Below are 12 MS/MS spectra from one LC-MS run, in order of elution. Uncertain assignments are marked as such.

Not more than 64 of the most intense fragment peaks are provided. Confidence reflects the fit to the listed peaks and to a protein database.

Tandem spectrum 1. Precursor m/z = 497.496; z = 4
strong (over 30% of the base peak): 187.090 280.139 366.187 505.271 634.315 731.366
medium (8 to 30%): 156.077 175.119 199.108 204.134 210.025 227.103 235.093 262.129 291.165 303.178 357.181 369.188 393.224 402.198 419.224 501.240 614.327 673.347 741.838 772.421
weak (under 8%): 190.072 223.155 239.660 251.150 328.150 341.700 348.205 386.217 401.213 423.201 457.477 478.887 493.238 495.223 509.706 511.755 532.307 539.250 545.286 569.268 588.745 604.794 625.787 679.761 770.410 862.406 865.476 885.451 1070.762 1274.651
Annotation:
m/z 204.134: y2
m/z 291.165: y3
m/z 419.224: y4
m/z 532.307: y5
m/z 770.410: y7
m/z 885.451: y8
m/z 511.755: y9^2
m/z 569.268: y10^2
m/z 280.139: b3
m/z 393.224: b4
m/z 401.213: y4-H2O
m/z 402.198: y4-NH3
m/z 262.129: b3-H2O
m/z 493.238: p-NH3^4
Peptide: AAHLLGGETDHS[Formyl]HTLQSGK
Confidence: fairly confident
Matched intensity: 19% | Bond coverage: 10 of 18 | Source protein: Fetuin B (fetub, A0A1S3KK24) | Residues the ladder does not order: A1-H3, L5-T9, H13-T14, G18-K19

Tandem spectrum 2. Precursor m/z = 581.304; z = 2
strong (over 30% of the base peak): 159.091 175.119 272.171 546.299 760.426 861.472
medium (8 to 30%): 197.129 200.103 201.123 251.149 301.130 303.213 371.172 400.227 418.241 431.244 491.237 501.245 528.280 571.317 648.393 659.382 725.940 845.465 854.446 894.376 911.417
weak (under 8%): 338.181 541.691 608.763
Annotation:
m/z 303.213: y2
m/z 418.241: y3
m/z 546.299: y4
m/z 659.382: y5
m/z 760.426: y6
m/z 861.472: y7
m/z 431.244: y7^2
m/z 301.130: b3
m/z 400.227: y3-H2O
m/z 159.091: immonium W
Peptide: GGWTTIQN[Deamidated]RK
Confidence: confident
Matched intensity: 57% | Bond coverage: 6 of 9 | Source protein: Fibrinogen beta chain (LOC106578170, A0A1S3NAJ7) | Residues the ladder does not order: G1-W3, R9-K10

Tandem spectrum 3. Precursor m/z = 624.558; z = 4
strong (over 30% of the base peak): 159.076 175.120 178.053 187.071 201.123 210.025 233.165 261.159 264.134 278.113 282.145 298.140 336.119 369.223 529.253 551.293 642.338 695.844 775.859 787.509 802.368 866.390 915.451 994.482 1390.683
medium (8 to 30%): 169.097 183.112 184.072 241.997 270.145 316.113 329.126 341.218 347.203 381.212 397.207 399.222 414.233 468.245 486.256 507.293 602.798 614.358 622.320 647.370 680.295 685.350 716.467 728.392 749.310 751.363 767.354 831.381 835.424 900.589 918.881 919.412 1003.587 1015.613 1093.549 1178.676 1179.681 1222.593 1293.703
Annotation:
m/z 507.293: y4
m/z 622.320: y5
m/z 751.363: y6
m/z 866.390: y7
m/z 994.482: y8
m/z 1093.549: y9
m/z 1222.593: y10
m/z 1390.683: y12
m/z 695.844: y12^2
m/z 775.859: y13^2
m/z 261.159: b2
m/z 602.798: y10-H2O^2
m/z 767.354: y13-NH3^2
m/z 831.381: y14-NH3^2
m/z 728.392: b7-H2O
m/z 233.165: a2
m/z 298.140: internal PAE
m/z 329.126: internal C[Carbamidomethyl]PA
m/z 397.207: internal PAEV
m/z 399.222: internal PTTV
m/z 486.256: internal PTTVS
Peptide: LFPTTVSAQC[Carbamidomethyl]PAEVKDEDNFVK
Confidence: fairly confident
Matched intensity: 31% | Bond coverage: 10 of 21 | Source protein: Fetuin B (fetub, A0A1S3KK24) | Peptide ends: one end was not made by the enzyme | Residues the ladder does not order: L1-F2, P3-Q9, P11-A12, N19-K22

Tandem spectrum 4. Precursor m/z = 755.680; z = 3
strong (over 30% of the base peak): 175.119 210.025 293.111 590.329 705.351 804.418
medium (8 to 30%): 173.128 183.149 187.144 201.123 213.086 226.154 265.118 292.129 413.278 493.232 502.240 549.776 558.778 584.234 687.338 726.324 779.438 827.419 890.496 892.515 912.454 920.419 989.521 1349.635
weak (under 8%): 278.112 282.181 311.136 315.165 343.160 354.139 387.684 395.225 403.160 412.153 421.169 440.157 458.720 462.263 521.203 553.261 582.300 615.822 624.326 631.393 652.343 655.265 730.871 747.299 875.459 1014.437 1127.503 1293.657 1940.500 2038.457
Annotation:
m/z 175.119: y1
m/z 462.263: y4
m/z 590.329: y6
m/z 705.351: y7
m/z 804.418: y8
m/z 875.459: y9
m/z 293.111: b2
m/z 584.234: b4
m/z 747.299: b5
m/z 687.338: y7-H2O
m/z 265.118: a2
m/z 315.165: internal SLN
m/z 343.160: internal AVN[Deamidated]G
m/z 403.160: internal EYQ-H2O
m/z 421.169: internal EYQ
Peptide: YEYQYEAESLNAVN[Deamidated]GASSLR
Confidence: fairly confident
Matched intensity: 40% | Bond coverage: 9 of 19 | Source protein: Apolipoprotein B-100 isoform X1 (apobb.1, A0A1S3M8X5) | Residues the ladder does not order: Y1-E2, Y3-Q4, E6-N11, G15-A16, S17-L19

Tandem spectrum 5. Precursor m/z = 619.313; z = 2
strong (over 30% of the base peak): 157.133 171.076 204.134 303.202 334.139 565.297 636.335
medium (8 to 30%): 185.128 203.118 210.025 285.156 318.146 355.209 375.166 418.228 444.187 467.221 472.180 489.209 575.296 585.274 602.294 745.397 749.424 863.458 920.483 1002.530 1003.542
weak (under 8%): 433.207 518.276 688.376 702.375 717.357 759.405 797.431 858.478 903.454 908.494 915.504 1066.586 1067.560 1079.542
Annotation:
m/z 204.134: y2
m/z 303.202: y3
m/z 418.228: y4
m/z 565.297: y5
m/z 636.335: y6
m/z 749.424: y7
m/z 863.458: y8
m/z 920.483: y9
m/z 1067.560: y10
m/z 171.076: b2
m/z 318.146: b3
m/z 375.166: b4
m/z 489.209: b5
m/z 602.294: b6
m/z 903.454: y9-NH3
m/z 472.180: b5-NH3
m/z 157.133: internal IA-CO
m/z 185.128: internal IA
m/z 285.156: internal GNI
m/z 334.139: internal AFD
m/z 433.207: internal AFDV
Peptide: [Delta:H(2)C(2)]-SGFGNIAFDVGK
Confidence: fairly confident
Matched intensity: 75% | Bond coverage: 9 of 11 | Residues the ladder does not order: S1-G2, G11-K12

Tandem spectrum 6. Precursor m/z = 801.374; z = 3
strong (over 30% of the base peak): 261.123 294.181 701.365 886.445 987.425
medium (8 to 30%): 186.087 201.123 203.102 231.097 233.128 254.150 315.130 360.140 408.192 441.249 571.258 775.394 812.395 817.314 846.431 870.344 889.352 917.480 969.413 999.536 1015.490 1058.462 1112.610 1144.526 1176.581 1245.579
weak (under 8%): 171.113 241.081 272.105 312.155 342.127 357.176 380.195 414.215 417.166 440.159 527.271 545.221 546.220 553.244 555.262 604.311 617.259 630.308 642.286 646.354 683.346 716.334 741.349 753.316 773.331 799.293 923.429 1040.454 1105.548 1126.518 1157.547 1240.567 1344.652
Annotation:
m/z 294.181: y2
m/z 441.249: y3
m/z 604.311: y4
m/z 701.365: y5
m/z 886.445: y7
m/z 1015.490: y8
m/z 1144.526: y9
m/z 1245.579: y10
m/z 1344.652: y11
m/z 272.105: b2
m/z 571.258: b5
m/z 817.314: b7
m/z 987.425: b9
m/z 1058.462: b10
m/z 812.395: y6-NH3
m/z 1126.518: y9-H2O
m/z 553.244: b5-H2O
m/z 870.344: b8-H2O
m/z 969.413: b9-H2O
m/z 1040.454: b10-H2O
m/z 1240.567: b12-H2O
m/z 171.113: internal GL
m/z 186.087: internal GQ
m/z 201.123: internal VT
m/z 203.102: internal TE-CO
m/z 231.097: internal TE
m/z 233.128: internal PY-CO
m/z 261.123: internal PY
m/z 315.130: internal EGQ
m/z 342.127: internal TEE-H2O
m/z 357.176: internal DAVA
m/z 360.140: internal TEE
m/z 408.192: internal PYF
m/z 555.262: internal PYFF
Peptide: C[Pyro-carbamidomethyl]KGLEMDAVAVTEEGQPYFFK
Confidence: leaning

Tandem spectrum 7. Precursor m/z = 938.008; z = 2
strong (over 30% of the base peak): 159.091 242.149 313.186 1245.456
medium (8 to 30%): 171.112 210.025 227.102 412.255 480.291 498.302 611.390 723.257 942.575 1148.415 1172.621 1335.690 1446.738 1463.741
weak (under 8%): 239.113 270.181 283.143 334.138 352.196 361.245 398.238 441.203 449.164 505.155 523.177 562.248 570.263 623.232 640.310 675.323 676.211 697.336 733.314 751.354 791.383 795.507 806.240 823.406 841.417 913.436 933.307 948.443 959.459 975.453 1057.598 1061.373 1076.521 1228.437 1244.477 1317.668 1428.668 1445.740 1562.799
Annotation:
m/z 361.245: y3
m/z 498.302: y4
m/z 611.390: y5
m/z 795.507: y7
m/z 942.575: y8
m/z 1057.598: y9
m/z 1172.621: y10
m/z 1335.690: y11
m/z 1463.741: y12
m/z 242.149: b2
m/z 313.186: b3
m/z 412.255: b4
m/z 480.291: y4-H2O
m/z 1317.668: y11-H2O
m/z 1445.740: y12-H2O
m/z 171.112: internal VA
m/z 239.113: internal HT
m/z 270.181: internal VAV
m/z 334.138: internal DFA
m/z 352.196: internal IHT
m/z 398.238: internal VAVQ
m/z 449.164: internal DDFA
Peptide: [Carbamyl]-VVAVQYDDFALIHTIK
Confidence: fairly confident
Matched intensity: 61% | Bond coverage: 11 of 15 | Residues the ladder does not order: V1-V2, A10-L11, T14-K16

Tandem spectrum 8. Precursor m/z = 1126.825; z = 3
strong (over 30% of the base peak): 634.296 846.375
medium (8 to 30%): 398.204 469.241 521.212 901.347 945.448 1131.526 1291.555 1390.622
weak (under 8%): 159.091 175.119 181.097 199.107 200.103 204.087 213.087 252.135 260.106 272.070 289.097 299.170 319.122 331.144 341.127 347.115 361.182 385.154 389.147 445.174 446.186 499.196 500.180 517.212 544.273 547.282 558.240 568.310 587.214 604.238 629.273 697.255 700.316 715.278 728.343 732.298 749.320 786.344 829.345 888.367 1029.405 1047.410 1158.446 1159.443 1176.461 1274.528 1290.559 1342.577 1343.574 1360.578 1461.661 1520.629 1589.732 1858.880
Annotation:
m/z 175.119: y1
m/z 361.182: y3
m/z 181.097: y3^2
m/z 521.212: y4
m/z 634.296: y5
m/z 749.320: y6
m/z 846.375: y7
m/z 945.448: y8
m/z 1131.526: y9
m/z 1291.555: y10
m/z 1390.622: y11
m/z 1461.661: y12
m/z 1589.732: y13
m/z 1858.880: y16
m/z 289.097: b2
m/z 517.212: b4
m/z 604.238: b5
m/z 732.298: b6
m/z 1047.410: b8
m/z 1176.461: b9
m/z 1360.578: b11
m/z 1520.629: b12
m/z 829.345: y7-NH3
m/z 1274.528: y10-NH3
m/z 272.070: b2-NH3
m/z 385.154: b3-NH3
m/z 499.196: b4-H2O
m/z 500.180: b4-NH3
m/z 587.214: b5-NH3
m/z 715.278: b6-NH3
m/z 901.347: b7-NH3
m/z 1029.405: b8-H2O
m/z 1158.446: b9-H2O
m/z 1159.443: b9-NH3
m/z 1342.577: b11-H2O
m/z 1343.574: b11-NH3
m/z 199.107: internal PT
m/z 200.103: internal AQ
m/z 213.087: internal PD
m/z 260.106: internal VC[Carbamidomethyl]
m/z 299.170: internal QAV
m/z 319.122: internal C[Carbamidomethyl]W-CO
m/z 331.144: internal AVC[Carbamidomethyl]
m/z 347.115: internal C[Carbamidomethyl]W
m/z 389.147: internal C[Carbamidomethyl]LD
m/z 398.204: internal PTAQ
m/z 445.174: internal WEE
m/z 446.186: internal VC[Carbamidomethyl]W
m/z 469.241: internal PTAQA
m/z 568.310: internal PTAQAV
m/z 159.091: immonium W
Peptide: QC[Carbamidomethyl]LDSQWEELAC[Carbamidomethyl]PTAQAVC[Carbamidomethyl]WVPDIC[Carbamidomethyl]GER
Confidence: leaning

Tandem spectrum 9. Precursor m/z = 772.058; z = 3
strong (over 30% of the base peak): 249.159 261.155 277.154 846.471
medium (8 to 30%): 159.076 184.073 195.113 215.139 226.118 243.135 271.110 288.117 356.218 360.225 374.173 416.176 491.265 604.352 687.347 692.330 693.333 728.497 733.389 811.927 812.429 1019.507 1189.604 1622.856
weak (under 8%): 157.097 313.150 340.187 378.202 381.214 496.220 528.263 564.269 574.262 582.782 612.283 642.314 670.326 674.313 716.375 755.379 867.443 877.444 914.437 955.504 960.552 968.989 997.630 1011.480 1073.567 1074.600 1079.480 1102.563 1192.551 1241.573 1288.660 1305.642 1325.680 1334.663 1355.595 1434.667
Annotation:
m/z 261.155: y2
m/z 360.225: y3
m/z 491.265: y4
m/z 604.352: y5
m/z 733.389: y6
m/z 846.471: y7
m/z 1325.680: y11
m/z 1622.856: y14
m/z 811.927: y14^2
m/z 968.989: y17^2
m/z 1019.507: y18^2
m/z 277.154: b2
m/z 378.202: b3
m/z 564.269: b5
m/z 692.330: b6
m/z 1241.573: b11
m/z 1355.595: b12
m/z 716.375: y6-NH3
m/z 867.443: y15-NH3^2
m/z 674.313: b6-H2O
m/z 249.159: a2
m/z 159.076: internal TG
m/z 215.139: internal LT
m/z 226.118: internal QP
m/z 243.135: internal LE
m/z 313.150: internal QPS
m/z 356.218: internal LLE
m/z 374.173: internal ELM
m/z 416.176: internal TGEQ
m/z 812.429: y14^2+i
Peptide: YLTGEQPSLTENLLELMVNK with a sodium ion in place of a proton (+21.982 Da); the site is not settled
Confidence: fairly confident
Source protein: EGF-like domain-containing protein (LOC106606371, A0A1S3S0Q1)

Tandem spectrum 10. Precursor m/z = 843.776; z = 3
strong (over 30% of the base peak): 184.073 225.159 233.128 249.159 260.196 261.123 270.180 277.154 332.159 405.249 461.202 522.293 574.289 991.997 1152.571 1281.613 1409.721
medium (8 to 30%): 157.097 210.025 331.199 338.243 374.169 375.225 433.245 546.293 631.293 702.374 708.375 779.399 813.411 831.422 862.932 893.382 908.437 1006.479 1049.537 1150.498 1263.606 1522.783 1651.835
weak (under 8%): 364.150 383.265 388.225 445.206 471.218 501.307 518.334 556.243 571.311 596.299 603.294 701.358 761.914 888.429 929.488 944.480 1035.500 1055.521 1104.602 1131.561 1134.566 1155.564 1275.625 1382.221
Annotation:
m/z 260.196: y2
m/z 375.225: y3
m/z 522.293: y4
m/z 708.375: y5
m/z 779.399: y6
m/z 908.437: y7
m/z 1055.521: y8
m/z 1152.571: y9
m/z 1281.613: y10
m/z 1409.721: y11
m/z 1522.783: y12
m/z 1651.835: y13
m/z 991.997: y16^2
m/z 157.097: b2
m/z 270.180: b3
m/z 433.245: b4
m/z 1134.566: y9-H2O
m/z 1263.606: y10-H2O
m/z 405.249: a4
m/z 332.159: internal PYA
m/z 364.150: internal YAE
m/z 374.169: internal EPF
m/z 445.206: internal PFEA
m/z 461.202: internal PYAE
m/z 574.289: internal PYAEI
Peptide: GVIYLPYAEIKEPFEAWFDLK isolated at M+1
Confidence: confident
Matched intensity: 55% | Bond coverage: 16 of 20 | Source protein: Digestive cysteine proteinase 1 (CYSP2, B5X4D9) | Residues the ladder does not order: G1-V2, P6-A8, L20-K21

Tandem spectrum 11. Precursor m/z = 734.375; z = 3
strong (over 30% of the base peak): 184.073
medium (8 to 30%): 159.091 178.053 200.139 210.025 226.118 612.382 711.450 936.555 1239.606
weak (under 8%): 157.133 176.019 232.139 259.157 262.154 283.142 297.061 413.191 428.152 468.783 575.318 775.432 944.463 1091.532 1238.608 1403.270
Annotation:
m/z 232.139: y2
m/z 612.382: y6
m/z 711.450: y7
m/z 936.555: y9
m/z 468.783: y9^2
m/z 159.091: immonium W
Peptide: YDWLDVWDGLPQVGPLIGR isolated at M+2
Confidence: tentative

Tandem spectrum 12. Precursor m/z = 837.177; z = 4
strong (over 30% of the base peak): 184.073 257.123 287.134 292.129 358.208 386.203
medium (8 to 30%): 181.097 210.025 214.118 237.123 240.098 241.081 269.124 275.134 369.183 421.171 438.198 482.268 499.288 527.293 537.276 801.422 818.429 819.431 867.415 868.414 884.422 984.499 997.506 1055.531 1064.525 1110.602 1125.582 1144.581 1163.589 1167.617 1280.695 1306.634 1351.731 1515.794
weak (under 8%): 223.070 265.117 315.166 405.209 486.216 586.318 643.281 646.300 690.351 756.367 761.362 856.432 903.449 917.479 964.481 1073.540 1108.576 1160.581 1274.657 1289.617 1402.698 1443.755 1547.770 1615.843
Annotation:
m/z 275.134: y2
m/z 438.198: y3
m/z 801.422: y6
m/z 964.481: y7
m/z 1306.634: y10
m/z 1547.770: y12
m/z 287.134: b3
m/z 386.203: b4
m/z 499.288: b5
m/z 586.318: b6
m/z 903.449: b9
m/z 1073.540: b11
m/z 1144.581: b12
m/z 257.123: y2-H2O
m/z 421.171: y3-NH3
m/z 1289.617: y10-NH3
m/z 269.124: b3-H2O
m/z 369.183: b4-NH3
m/z 482.268: b5-NH3
m/z 984.499: b10-H2O
m/z 1055.531: b11-H2O
m/z 358.208: a4
m/z 292.129: internal YAG
m/z 315.166: internal TNV
m/z 405.209: internal LYQ
m/z 527.293: internal YHIL
Peptide: ATNVLSDTTVAAM[Oxidation]TYAGILQDQVYHILYQQ isolated at M+2
Confidence: fairly confident
Matched intensity: 50% | Bond coverage: 13 of 29 | Source protein: Apolipoprotein C-II (LOC106605686, A0A1S3RXS9) | Residues the ladder does not order: A1-N3, D7-T9, V10-A11, M13-I18, L19-Q20, D21-V23, H25-L27

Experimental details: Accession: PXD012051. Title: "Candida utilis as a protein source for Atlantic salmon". The analysed material came from Salmo salar. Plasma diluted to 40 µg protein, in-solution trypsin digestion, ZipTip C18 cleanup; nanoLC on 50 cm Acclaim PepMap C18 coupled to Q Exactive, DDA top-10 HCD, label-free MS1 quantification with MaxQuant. Recorded for this sample: material: blood plasma. Protein digestion was performed with trypsin. Which instrument? Q Exactive.